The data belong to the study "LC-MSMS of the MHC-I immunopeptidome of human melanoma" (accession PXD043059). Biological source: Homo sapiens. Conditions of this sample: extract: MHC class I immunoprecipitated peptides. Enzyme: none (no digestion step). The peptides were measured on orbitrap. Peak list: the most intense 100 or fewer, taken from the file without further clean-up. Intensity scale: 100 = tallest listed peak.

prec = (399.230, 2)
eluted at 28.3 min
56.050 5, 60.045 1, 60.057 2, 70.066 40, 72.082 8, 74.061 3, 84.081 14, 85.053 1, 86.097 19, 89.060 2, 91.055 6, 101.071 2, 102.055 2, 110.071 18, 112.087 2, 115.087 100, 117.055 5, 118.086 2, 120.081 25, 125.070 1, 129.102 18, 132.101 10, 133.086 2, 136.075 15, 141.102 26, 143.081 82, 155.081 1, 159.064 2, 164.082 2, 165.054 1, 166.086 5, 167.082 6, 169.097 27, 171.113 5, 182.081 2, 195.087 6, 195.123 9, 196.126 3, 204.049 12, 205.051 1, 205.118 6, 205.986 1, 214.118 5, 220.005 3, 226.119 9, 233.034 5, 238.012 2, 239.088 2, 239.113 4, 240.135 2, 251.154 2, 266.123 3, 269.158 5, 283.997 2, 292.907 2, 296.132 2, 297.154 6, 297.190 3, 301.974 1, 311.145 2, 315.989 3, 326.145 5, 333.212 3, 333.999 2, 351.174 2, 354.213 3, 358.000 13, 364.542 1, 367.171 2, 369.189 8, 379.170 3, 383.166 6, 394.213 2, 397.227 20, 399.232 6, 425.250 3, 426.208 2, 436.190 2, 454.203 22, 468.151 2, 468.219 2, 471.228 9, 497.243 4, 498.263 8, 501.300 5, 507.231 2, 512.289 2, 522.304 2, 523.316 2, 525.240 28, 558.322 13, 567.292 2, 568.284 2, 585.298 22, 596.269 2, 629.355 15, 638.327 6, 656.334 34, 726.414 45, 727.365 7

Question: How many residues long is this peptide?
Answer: It contains 9 residues.

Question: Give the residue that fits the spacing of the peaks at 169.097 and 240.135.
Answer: Spacing 71.038 -> alanine (A), residue mass 71.037.

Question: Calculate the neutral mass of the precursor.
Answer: First m/z − 1.00728, then × 2: 796.445 Da.

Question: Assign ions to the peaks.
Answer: 118.09: y(1); 205.12: y(2); 333.21: y(3); 501.30: y(5); 251.15: y(5)²⁺; 558.32: y(6); 629.36: y(7); 726.41: y(8); 169.10: b(2); 240.14: b(3); 297.15: b(4); 394.21: b(5); 141.10: a(2); 269.16: a(4); 226.12: int PAG; 297.19: int PAK; 354.21: int GPAK; 522.30: int PAGPAK; 60.05: imm(S); 70.07: imm(P); 72.08: imm(V); 84.08: imm(K-NH3)

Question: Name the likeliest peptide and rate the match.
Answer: APAGPAKSV
Chance of being right: 99%

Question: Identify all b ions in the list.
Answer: b2, b3, b4 and b5.

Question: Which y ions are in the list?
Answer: y1, y2, y3, y5, y6, y7 and y8.